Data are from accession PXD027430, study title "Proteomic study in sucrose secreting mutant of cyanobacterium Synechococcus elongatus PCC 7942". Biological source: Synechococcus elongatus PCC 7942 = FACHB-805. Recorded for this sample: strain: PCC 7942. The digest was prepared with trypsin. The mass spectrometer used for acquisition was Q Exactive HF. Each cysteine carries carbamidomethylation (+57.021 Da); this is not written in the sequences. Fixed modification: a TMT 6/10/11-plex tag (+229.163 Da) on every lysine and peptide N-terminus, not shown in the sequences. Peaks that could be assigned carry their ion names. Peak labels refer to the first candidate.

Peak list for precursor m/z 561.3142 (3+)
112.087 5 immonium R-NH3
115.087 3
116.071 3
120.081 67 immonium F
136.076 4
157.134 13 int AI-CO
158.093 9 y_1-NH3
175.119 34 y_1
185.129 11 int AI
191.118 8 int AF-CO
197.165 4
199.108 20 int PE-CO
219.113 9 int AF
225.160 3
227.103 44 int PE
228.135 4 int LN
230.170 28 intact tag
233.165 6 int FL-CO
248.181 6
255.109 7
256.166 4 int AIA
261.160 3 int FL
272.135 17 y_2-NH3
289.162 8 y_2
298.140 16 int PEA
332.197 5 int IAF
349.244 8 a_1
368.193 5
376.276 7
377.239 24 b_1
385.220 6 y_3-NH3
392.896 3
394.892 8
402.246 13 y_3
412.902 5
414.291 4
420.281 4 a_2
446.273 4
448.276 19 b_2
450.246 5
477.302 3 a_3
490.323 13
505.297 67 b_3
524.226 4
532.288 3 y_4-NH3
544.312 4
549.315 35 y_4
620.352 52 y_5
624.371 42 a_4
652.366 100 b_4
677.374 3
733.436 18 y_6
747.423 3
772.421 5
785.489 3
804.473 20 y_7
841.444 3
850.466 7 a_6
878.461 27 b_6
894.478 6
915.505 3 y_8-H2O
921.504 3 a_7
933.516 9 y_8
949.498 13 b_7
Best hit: FAGFPEAIAFLNR (prob. 0.99)
Modifications: only the fixed ones
Formula: C78[13C]4H121N18[15N]O19
Calculated mass: 1680.9191 Da
Intensity explained: 87%
Cleavages seen: 12 of 12
Precursor neutral mass: 1680.921 Da